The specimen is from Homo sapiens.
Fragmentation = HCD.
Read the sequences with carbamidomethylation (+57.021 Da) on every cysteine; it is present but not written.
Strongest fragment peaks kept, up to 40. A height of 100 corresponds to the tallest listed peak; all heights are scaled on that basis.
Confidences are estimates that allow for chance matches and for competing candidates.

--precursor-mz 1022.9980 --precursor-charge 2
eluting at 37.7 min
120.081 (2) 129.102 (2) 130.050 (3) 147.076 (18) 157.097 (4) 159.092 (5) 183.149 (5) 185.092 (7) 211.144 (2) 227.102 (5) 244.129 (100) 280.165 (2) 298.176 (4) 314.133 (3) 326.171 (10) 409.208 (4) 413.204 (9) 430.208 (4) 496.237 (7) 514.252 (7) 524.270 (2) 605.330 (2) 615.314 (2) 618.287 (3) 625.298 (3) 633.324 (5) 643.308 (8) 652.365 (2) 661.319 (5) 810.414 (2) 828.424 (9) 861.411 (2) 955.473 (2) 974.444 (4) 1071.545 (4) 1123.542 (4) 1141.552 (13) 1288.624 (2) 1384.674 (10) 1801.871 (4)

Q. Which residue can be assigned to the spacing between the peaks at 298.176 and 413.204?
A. That is a gap of 115.028, so it matches aspartate (D) (residue mass 115.027).

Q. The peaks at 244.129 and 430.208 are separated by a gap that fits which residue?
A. The gap is 186.079, which matches tryptophan (W), residue mass 186.079.

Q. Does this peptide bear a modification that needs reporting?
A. The answer is no.

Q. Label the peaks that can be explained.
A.
- 147.076: y1
- 244.129: y2
- 430.208: y3
- 861.411: y7
- 1071.545: y9
- 1384.674: y12
- 185.092: b2
- 298.176: b3
- 413.204: b4
- 514.252: b5
- 661.319: b6
- 974.444: b9
- 1801.871: b16
- 130.050: y1-NH3
- 227.102: y2-NH3
- 280.165: b3-H2O
- 496.237: b5-H2O
- 643.308: b6-H2O
- 157.097: a2
- 633.324: a6
- 183.149: int(PI-CO)
- 211.144: int(PI)
- 314.133: int(PTD)
- 326.171: int(PID)
- 524.270: int(PTDPI)
- 652.365: int(PTDPIK)
- 120.081: imm(F)
- 159.092: imm(W)

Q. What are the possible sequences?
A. SPIDTFPTDPIKESSWPQ, 99%

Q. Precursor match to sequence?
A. Theory gives m/z 1022.9967; the error is then +1.2 ppm.